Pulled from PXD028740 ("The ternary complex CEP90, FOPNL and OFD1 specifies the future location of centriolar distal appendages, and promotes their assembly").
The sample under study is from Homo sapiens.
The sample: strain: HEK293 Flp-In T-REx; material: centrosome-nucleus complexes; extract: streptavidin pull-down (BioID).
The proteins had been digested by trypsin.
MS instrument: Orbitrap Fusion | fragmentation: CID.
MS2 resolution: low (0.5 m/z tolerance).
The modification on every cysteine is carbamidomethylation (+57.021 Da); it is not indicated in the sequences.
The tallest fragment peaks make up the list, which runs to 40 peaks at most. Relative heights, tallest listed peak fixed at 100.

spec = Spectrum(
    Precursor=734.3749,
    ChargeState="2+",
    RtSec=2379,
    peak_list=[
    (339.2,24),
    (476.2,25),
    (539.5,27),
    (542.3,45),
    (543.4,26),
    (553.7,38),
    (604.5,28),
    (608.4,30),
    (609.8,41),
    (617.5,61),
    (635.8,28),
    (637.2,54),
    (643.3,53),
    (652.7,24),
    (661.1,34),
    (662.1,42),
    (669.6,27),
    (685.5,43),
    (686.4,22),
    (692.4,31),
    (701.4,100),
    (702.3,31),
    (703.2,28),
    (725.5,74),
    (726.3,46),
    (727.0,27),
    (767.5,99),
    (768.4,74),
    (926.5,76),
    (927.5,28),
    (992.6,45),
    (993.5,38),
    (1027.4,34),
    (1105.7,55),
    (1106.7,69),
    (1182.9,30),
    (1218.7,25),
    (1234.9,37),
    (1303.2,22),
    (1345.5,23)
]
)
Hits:
  LKGQDPGAPQLQSE | confident
Chemical formula: C62H102N18O23; Calculated mass: 1466.7365 Da; Precursor mass error: -0.9 ppm; Share of listed intensity explained: 42%; Cleavages seen: 7 of 13; Protein match: G patch domain-containing protein 4 (GPATCH4, Q5T3I0); Location: 185-198; Species: Homo sapiens; Measured neutral mass: 1466.735 Da; Specificity: one end was not made by the enzyme; Residues the ladder does not order: L1-D5, P6-A8
Peaks accounted for:
y4 476.2
b5 542.3
y5 604.5
b12^2 617.5
b13^2 661.1
y6 701.4
y6 iso1 702.3
prec-H2O^2 725.5
b8 767.5
y9 926.5
y9 iso1 927.5
b10 992.6
b11 1105.7